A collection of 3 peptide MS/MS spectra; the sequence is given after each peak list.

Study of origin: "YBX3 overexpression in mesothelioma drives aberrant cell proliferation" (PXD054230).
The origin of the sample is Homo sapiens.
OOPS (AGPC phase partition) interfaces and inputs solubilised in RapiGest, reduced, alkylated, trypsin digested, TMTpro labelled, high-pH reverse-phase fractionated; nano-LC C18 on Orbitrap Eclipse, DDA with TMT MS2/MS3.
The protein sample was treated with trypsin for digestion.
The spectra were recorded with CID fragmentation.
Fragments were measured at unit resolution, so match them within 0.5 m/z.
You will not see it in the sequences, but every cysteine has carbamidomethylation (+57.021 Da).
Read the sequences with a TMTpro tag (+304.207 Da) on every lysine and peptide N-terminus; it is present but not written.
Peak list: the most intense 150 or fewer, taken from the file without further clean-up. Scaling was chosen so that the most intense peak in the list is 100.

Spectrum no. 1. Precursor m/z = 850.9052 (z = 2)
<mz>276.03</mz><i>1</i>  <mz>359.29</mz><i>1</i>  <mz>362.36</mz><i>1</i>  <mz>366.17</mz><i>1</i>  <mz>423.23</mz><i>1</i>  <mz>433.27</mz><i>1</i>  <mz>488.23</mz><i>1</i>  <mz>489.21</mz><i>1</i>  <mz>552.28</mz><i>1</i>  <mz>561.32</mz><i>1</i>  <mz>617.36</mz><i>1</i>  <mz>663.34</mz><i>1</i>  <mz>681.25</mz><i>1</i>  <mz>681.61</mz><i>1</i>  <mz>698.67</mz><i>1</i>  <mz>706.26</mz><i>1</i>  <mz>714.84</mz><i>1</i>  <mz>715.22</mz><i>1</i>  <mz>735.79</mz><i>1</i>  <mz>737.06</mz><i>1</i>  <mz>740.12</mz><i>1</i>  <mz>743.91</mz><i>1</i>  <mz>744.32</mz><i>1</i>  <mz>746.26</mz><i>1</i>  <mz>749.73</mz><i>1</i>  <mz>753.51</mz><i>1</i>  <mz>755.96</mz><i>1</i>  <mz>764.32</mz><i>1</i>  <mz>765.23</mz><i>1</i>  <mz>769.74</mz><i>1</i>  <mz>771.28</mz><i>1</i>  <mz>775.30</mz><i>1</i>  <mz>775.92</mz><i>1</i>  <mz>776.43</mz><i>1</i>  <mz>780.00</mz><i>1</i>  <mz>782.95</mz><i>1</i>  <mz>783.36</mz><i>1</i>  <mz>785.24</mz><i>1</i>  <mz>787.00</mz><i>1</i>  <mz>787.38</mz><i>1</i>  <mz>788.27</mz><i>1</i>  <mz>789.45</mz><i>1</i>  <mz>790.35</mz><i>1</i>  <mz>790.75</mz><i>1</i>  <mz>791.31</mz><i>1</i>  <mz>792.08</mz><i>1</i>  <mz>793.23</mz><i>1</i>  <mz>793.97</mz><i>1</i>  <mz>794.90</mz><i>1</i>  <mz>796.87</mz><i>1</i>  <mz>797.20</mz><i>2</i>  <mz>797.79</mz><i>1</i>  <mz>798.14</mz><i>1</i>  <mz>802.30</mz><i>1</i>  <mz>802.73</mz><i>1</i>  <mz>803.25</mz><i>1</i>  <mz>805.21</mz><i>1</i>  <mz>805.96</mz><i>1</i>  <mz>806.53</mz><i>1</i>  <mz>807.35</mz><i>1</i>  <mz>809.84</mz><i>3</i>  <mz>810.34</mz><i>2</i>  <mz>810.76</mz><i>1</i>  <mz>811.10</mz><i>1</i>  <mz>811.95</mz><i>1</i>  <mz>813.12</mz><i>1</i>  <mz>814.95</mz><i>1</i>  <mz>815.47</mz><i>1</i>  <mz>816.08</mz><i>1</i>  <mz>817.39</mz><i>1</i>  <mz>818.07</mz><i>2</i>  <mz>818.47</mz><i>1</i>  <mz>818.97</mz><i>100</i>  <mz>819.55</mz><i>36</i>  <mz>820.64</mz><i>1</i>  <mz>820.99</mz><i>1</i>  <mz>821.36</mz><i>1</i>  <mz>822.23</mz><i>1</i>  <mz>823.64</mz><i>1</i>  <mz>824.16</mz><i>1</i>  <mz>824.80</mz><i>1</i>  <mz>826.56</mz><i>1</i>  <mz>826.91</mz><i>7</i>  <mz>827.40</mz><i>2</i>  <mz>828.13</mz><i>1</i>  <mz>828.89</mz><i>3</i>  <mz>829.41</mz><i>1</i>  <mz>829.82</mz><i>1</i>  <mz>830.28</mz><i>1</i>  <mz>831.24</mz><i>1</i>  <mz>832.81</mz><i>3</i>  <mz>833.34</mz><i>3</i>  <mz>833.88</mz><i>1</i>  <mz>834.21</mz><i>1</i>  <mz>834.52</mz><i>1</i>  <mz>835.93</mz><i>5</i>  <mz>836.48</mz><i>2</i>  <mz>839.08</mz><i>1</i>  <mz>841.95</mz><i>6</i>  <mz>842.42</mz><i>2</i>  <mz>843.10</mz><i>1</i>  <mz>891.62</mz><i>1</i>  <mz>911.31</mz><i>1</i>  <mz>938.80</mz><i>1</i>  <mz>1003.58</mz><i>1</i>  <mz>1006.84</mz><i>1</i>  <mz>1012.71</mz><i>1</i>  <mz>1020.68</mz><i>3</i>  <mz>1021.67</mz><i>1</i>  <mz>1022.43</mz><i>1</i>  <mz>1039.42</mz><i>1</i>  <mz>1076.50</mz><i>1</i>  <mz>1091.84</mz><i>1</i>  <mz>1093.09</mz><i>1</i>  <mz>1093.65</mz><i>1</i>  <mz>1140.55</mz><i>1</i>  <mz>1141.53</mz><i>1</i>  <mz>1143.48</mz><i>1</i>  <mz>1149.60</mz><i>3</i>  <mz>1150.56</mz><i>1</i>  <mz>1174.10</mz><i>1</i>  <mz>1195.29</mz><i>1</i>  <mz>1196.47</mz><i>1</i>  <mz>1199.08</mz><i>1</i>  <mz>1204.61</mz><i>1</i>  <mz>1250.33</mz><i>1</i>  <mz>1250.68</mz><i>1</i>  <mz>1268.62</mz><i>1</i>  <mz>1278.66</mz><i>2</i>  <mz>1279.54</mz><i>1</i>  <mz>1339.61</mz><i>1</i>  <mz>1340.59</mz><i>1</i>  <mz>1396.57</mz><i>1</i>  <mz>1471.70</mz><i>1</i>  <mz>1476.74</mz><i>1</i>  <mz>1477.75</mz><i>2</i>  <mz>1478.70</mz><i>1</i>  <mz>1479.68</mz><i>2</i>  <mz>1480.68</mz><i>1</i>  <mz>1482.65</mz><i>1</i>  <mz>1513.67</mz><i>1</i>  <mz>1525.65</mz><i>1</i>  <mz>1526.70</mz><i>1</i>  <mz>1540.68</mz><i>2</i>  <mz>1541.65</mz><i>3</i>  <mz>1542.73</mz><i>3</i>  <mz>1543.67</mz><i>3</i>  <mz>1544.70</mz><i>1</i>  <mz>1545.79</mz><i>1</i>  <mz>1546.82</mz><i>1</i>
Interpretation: GAQTQTEEEM(ox)TR (very likely)
Monoisotopic mass: 1699.8008 Da
Precursor error: -2.9 ppm
Bonds covered: 3 of 11
Protein match: Follistatin-related protein 1 (FSTL1, Q12841)
Observed mass: 1699.796 Da
Fragment ions:
1020.68,b7+
1149.60,b8+
1278.66,b9+
841.95,parent-H2O++
1021.67,b7+ isotope
1150.56,b8+ isotope
1279.54,b9+ isotope

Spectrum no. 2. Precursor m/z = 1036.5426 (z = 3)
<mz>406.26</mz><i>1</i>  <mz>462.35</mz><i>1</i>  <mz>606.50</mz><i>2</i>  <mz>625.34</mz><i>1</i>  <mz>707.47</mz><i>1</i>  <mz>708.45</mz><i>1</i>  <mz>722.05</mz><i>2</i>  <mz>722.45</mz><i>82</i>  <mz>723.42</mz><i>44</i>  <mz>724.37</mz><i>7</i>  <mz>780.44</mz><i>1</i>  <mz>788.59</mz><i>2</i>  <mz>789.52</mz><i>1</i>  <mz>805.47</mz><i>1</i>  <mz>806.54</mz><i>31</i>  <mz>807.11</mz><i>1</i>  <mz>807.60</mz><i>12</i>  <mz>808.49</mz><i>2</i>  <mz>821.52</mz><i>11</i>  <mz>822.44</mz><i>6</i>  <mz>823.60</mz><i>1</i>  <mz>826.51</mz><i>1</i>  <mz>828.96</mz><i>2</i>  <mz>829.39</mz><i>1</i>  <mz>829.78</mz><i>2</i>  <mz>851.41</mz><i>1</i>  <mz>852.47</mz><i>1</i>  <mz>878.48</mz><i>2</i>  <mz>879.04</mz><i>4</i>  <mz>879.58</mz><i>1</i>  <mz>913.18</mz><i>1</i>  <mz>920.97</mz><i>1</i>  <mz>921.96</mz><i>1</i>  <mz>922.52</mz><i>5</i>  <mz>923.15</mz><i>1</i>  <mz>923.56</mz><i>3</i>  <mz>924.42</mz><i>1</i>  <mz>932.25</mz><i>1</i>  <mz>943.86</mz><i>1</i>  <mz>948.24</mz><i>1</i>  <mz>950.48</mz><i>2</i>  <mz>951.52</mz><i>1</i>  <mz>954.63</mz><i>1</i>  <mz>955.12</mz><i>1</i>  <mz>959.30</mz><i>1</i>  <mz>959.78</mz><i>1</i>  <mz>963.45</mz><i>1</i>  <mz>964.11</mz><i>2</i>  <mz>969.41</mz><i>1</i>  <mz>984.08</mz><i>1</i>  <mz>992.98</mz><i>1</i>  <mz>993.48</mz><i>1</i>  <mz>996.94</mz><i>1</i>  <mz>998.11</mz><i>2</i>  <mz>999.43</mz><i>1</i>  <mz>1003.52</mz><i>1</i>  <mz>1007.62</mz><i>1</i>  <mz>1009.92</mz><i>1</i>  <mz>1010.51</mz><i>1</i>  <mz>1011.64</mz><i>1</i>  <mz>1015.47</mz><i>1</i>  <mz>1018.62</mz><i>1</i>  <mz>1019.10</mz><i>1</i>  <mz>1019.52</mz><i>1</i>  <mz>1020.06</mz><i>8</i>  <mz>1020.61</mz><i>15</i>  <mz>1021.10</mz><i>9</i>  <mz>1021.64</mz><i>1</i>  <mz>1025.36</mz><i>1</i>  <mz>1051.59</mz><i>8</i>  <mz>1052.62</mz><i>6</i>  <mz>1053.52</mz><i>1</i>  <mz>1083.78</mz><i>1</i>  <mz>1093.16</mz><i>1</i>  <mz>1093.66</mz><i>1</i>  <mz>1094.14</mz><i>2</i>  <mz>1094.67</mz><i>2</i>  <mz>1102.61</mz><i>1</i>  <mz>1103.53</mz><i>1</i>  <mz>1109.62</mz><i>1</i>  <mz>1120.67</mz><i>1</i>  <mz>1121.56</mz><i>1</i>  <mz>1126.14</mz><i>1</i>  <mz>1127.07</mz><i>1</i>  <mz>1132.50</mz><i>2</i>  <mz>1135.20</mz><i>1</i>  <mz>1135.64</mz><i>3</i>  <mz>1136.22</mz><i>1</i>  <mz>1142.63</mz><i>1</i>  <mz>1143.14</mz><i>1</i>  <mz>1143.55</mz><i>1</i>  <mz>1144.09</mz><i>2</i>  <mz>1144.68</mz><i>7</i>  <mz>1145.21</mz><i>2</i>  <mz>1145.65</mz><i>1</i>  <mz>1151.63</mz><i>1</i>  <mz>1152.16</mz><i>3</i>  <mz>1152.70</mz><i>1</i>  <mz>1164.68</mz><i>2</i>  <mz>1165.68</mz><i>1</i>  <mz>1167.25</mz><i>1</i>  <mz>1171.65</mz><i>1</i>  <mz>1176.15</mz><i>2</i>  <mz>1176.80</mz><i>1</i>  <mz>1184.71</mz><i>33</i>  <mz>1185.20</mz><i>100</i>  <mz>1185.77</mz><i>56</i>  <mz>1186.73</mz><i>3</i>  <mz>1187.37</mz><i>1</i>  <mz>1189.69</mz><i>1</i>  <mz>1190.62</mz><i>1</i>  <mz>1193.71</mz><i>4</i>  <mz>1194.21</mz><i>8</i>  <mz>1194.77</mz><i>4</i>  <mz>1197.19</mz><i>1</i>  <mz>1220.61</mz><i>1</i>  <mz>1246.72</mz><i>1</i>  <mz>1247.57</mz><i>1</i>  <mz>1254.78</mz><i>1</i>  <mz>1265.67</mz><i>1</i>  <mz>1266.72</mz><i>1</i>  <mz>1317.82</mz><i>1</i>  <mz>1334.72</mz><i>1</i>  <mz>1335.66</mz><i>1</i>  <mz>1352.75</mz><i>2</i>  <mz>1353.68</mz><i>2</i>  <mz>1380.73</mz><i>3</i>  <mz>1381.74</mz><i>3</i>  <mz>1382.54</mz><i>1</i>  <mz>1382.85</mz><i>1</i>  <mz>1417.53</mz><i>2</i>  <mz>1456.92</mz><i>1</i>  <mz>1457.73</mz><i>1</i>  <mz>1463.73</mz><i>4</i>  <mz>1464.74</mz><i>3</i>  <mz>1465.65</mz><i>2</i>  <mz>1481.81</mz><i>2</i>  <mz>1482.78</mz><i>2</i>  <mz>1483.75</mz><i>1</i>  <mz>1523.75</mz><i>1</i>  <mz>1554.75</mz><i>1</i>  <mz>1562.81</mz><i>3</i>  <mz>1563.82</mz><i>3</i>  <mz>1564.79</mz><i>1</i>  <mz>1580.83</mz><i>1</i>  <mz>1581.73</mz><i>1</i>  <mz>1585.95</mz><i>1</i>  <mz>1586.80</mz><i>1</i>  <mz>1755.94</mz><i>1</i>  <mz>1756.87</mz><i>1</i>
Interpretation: TTVTVPNDGGPIEAVSTIETVPYWTR (near certain)
Monoisotopic mass: 3106.6147 Da
Precursor error: -2.8 ppm
Bonds covered: 7 of 25
Protein match: Rac GTPase-activating protein 1 (RACGAP1, Q9H0H5)
Observed mass: 3106.606 Da
Fragment ions:
722.45,y5+
821.52,y6+
922.52,y7+
1051.59,y8+
606.50,b3+
806.54,b5+
878.48,b15++
1193.71,b21++
788.59,b5-H2O+
1020.06,b18-H2O++
1184.71,b21-H2O++
723.42,y5+ isotope
789.52,b5-H2O+ isotope
822.44,y6+ isotope
1052.62,y8+ isotope

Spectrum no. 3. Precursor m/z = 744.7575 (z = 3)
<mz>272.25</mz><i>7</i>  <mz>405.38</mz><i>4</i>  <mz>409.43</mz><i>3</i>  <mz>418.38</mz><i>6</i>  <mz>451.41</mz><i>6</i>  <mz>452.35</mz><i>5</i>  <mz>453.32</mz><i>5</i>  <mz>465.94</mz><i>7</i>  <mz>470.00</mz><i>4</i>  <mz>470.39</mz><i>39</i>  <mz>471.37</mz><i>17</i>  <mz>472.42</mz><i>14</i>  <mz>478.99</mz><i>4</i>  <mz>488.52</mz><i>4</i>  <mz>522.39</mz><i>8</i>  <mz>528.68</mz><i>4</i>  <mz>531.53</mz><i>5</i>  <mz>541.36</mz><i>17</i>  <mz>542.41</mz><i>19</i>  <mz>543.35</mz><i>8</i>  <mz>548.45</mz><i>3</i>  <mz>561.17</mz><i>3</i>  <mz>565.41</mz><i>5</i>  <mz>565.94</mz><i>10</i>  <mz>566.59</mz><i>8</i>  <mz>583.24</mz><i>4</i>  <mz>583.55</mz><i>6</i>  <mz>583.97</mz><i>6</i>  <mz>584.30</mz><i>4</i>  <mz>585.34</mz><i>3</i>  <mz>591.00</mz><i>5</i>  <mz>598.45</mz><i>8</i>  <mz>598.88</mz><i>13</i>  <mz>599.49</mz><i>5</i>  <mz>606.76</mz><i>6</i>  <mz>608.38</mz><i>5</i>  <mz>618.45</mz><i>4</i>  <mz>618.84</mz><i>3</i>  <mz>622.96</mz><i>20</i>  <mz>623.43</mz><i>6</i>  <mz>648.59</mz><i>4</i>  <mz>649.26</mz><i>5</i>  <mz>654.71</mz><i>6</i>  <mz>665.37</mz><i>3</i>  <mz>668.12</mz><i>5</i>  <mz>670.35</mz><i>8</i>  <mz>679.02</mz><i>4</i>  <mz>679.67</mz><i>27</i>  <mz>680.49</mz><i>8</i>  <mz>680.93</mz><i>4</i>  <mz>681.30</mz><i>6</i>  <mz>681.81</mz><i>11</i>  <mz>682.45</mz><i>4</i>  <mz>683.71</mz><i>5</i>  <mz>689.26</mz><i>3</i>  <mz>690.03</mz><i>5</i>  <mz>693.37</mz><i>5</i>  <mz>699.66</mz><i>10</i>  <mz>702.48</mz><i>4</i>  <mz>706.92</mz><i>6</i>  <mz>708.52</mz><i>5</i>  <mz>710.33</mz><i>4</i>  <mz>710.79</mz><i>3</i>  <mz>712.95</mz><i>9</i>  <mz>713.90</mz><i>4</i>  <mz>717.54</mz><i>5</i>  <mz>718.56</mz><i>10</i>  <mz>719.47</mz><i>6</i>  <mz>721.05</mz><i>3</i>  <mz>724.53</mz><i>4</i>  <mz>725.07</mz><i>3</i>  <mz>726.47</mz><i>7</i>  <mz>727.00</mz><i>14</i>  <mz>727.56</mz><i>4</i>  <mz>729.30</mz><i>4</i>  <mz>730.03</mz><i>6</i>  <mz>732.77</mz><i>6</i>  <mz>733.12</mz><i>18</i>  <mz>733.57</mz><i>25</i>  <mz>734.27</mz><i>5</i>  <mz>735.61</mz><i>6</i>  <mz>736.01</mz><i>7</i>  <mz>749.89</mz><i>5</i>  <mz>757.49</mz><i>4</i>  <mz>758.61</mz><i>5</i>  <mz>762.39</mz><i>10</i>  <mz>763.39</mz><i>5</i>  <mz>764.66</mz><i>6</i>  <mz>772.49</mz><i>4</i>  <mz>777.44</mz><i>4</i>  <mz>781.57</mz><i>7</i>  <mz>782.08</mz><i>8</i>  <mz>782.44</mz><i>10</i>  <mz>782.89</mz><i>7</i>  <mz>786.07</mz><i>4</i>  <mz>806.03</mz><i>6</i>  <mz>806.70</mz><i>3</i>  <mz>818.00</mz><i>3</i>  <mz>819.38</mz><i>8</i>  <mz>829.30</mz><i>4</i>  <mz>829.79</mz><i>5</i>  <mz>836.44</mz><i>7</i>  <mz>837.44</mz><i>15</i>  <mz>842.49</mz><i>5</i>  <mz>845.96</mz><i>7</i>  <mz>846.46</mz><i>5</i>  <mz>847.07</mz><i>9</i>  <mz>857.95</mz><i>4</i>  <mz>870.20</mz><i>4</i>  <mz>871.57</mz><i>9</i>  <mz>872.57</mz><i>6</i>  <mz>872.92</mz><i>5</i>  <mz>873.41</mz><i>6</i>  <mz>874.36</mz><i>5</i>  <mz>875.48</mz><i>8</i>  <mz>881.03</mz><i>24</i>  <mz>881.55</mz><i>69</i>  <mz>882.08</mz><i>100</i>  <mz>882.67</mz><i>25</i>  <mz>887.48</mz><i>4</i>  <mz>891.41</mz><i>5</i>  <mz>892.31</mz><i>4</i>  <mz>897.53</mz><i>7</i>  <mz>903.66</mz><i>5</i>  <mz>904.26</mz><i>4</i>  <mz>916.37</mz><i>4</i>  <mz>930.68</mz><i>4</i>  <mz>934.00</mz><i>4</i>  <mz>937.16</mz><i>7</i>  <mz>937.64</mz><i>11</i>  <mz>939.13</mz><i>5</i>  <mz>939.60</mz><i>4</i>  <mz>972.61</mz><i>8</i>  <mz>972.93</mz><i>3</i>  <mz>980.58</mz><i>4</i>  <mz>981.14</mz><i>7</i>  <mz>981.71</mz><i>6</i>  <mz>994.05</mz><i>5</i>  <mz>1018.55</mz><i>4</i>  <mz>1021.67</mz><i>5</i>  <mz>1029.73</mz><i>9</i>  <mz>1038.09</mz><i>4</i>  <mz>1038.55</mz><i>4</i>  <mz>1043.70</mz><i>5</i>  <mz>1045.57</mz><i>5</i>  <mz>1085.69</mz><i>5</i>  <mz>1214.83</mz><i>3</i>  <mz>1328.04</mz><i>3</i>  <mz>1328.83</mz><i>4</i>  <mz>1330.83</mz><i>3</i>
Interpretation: LLSAQLLSGGLINSNSGQR (very likely)
Monoisotopic mass: 2231.2558 Da
Precursor error: -2.3 ppm
Bonds covered: 10 of 18
Protein match: Dystonin (DST, Q03001)
Observed mass: 2231.251 Da
Fragment ions:
762.39,y7+
875.48,y8+
1045.57,y10+
418.38,b1+
618.45,b3+
930.68,b6+
1043.70,b7+
565.94,b8++
622.96,b10++
679.67,b11++
1029.73,b18++
670.35,b11-H2O++
727.00,b12-H2O++
763.39,y7+ isotope